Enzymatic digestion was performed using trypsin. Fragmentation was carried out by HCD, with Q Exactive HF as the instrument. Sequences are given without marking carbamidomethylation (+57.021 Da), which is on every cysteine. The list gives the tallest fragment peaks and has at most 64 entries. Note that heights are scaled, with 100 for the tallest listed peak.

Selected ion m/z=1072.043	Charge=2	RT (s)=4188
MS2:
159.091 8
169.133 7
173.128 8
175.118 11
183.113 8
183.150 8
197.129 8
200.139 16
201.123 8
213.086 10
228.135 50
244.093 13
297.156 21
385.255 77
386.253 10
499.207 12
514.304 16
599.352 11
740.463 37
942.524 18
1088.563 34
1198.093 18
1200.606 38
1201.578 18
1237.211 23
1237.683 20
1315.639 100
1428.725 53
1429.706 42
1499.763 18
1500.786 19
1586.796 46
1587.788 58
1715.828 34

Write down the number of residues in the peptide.
The peptide is 19 residues long.

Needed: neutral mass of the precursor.
Result 2142.071 Da; calc: (m/z − 1.00728) × 2.

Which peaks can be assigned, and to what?
* 175.118 = y1+ +R
* 385.255 = y3+ +PL
* 514.304 = y4+ +E
* 740.463 = y6+ +LL
* 942.524 = y8+ +SD
* 1200.606 = y10+ +EE
* 1315.639 = y11+ +D
* 1428.725 = y12+ +I
* 1499.763 = y13+ +A
* 1586.796 = y14+ +S
* 1715.828 = y15+ +E
* 228.135 = b2+ +NL
* 1201.578 = b11+
* 297.156 = b3-H2O+
* 200.139 = a2+
* 173.128 = internal LS-CO
* 183.113 = internal LS-H2O
* 201.123 = internal LS
* 1587.788 = y14+ iso1

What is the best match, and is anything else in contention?
NLSLESAIDEESDLLEPLR
Posterior probability: 0.99

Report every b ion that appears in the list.
b2 and b11.